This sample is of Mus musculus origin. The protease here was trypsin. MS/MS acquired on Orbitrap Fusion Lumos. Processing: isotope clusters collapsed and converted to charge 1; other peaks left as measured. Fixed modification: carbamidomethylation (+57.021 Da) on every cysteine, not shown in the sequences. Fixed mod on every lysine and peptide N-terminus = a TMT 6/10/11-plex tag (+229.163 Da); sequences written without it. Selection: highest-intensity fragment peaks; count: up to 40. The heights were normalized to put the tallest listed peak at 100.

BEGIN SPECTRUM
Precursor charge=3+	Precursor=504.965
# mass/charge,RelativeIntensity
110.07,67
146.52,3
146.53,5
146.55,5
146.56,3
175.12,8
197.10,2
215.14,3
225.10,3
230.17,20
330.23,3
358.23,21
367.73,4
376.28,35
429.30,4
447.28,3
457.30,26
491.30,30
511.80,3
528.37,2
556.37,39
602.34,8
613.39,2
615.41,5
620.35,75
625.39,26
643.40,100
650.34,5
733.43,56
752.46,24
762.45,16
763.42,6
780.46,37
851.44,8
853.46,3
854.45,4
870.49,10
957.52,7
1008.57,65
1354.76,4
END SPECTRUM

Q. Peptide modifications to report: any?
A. Yes, it is modified: deamidation on Q7.

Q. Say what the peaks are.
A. 110.07 -> immonium H, 197.10 -> SH-CO internal, 225.10 -> SH internal, 230.17 -> cleaved tag, 330.23 -> a1, 358.23 -> b1, 376.28 -> y1, 429.30 -> a2, 447.28 -> b6 2+, 457.30 -> b2, 491.30 -> y2, 511.80 -> b7 2+, 528.37 -> a3, 556.37 -> b3, 602.34 -> y3-H2O, 615.41 -> a4, 620.35 -> y3, 625.39 -> b4-H2O, 643.40 -> b4, 733.43 -> y4, 752.46 -> a5, 762.45 -> b5-H2O, 780.46 -> b5, 853.46 -> y5-NH3, 870.49 -> y5, 957.52 -> y6

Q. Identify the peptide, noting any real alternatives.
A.
- QVVSHLQ(+0.98)DK (near certain, 99%)

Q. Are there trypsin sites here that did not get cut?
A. Missed sites: 0.

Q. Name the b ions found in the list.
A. b1, b2, b3, b4, b5, b6 and b7.